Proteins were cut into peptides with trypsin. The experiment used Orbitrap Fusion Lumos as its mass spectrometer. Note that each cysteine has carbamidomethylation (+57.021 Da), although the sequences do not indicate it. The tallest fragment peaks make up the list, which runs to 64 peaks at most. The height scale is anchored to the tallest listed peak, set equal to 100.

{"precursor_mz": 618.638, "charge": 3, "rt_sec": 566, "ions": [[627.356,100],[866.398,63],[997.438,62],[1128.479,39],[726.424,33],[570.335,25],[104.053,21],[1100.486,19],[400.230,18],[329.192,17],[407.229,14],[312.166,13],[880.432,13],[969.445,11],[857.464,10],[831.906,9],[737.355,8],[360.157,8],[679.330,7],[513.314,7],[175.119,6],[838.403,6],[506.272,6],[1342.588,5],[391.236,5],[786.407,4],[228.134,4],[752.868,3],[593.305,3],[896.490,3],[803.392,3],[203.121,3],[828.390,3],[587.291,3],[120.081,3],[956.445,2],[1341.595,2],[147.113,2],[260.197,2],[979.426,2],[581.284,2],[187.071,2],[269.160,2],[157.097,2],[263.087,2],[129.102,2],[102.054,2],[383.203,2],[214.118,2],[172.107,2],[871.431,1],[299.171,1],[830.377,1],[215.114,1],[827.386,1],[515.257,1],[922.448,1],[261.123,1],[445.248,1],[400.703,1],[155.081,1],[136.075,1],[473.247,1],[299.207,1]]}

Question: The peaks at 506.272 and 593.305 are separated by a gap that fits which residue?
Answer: For a gap of 87.033, the match is serine (S), with residue mass 87.032.

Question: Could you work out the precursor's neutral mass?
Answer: 1852.892 Da, where the mass equals 3 times (m/z − 1.00728).

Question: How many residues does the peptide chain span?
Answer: Length: 18 residues.

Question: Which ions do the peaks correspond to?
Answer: y1 175.119; y3 329.192; y4 400.230; y5 513.314; y6 570.335; y7 627.356; y8 726.424; y9 857.464; b4 506.272; b5 593.305; b7 737.355; b8 866.398; b9 997.438; b10 1128.479; b13 1341.595; y2-NH3 215.114; y3-NH3 312.166; y4-NH3 383.203; b9-H2O 979.426; a8 838.403; a9 969.445; a10 1100.486; internal VG-CO 129.102; internal PG 155.081; internal VG 157.097; internal GE 187.071; internal VGG 214.118; internal GGL 228.134; internal MM 263.087; internal GGLA 299.171; imm. E 102.054; imm. M 104.053; imm. Y 136.075

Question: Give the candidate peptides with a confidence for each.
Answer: RSYVSSGEMMVGGLAPGR
Match confidence: 0.99
Alternatives: n/a

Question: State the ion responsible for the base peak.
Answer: The ion y7 accounts for m/z 627.356: the last 7 residues (GGLAPGR), charge 1+.

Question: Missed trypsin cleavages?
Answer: The missed-cleavage count is 1, with no cut after R1.